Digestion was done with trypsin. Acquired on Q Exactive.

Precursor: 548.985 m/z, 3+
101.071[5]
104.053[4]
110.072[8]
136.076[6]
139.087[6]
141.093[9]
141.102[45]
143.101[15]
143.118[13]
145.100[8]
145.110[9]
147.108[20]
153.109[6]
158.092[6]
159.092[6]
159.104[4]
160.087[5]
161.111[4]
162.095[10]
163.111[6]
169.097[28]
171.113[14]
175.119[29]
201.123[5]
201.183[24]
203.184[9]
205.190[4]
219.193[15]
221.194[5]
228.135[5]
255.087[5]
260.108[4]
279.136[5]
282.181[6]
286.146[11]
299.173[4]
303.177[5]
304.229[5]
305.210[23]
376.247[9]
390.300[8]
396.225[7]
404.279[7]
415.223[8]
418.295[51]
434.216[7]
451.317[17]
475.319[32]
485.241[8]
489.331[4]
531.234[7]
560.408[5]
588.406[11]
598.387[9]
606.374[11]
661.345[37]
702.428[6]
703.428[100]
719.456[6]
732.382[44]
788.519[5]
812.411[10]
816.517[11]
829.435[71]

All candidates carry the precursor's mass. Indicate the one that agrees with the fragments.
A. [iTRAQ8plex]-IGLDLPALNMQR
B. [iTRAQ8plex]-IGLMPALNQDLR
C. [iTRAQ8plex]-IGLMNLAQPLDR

A. Matched b and y ions per candidate: 12 for A, 6 for B and 5 for C.

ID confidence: 0.99
Annotation: 101.071 [immonium Q], 104.053 [immonium M], 141.102 [internal-PA-CO], 143.118 [internal-GL-CO], 158.092 [y1-NH3], 169.097 [internal-PA], 171.113 [internal-GL], 175.119 [y1], 228.135 [internal-LN], 260.108 [internal-MQ], 282.181 [internal-LPA], 299.173 [internal-ALN], 303.177 [y2], 305.210 [whole tag], 390.300 [a1], 396.225 [internal-PALN], 415.223 [y7(2+)], 418.295 [b1], 434.216 [y3], 475.319 [b2], 531.234 [y4-NH3], 560.408 [a3], 588.406 [b3], 661.345 [y5], 703.428 [b4], 732.382 [y6], 788.519 [a5], 812.411 [y7-NH3], 816.517 [b5], 829.435 [y7]